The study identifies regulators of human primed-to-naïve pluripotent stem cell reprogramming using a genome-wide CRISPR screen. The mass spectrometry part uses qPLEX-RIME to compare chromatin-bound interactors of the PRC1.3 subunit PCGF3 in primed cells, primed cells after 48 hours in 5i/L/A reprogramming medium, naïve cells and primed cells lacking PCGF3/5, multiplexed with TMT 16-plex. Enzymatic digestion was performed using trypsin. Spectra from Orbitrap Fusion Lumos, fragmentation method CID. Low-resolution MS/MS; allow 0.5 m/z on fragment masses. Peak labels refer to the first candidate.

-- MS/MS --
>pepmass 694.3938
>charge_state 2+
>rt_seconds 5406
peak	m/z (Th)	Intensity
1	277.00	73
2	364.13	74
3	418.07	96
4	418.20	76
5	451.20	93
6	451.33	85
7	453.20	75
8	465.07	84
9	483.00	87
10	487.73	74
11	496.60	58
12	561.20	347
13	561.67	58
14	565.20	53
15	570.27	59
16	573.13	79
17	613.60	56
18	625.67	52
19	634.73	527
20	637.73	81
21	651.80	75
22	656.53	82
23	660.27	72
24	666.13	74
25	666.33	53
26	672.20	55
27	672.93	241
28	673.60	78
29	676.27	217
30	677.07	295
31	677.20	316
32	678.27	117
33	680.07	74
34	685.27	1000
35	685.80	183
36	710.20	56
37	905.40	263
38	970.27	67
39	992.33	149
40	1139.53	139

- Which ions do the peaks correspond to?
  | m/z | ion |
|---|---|
| 483.00 | y4 |
| 710.20 | y7 |
| 970.27 | y9 |
| 418.07 | b1 |
| 565.20 | b2 |
| 678.27 | b3 |
| 905.40 | b6 |
| 992.33 | b7 |
| 1139.53 | b8 |
| 465.07 | y4-H2O |
| 660.27 | b3-H2O |
| 685.27 | parent-H2O²⁺ |

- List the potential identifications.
  [+304.2071]-LFIGGLSFET
ID confidence: very strong, 99%

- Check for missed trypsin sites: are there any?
  Missed cleavages: none.

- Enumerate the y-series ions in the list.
  y4, y7 and y9.

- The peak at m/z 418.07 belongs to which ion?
  m/z 418.07 is due to b1, that is, the first residue (L), charge 1+.

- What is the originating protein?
  Heterogeneous nuclear ribonucleoprotein A1 (HNRNPA1, P09651), residues 16 to 25 (other genes whose proteins hold it: 4).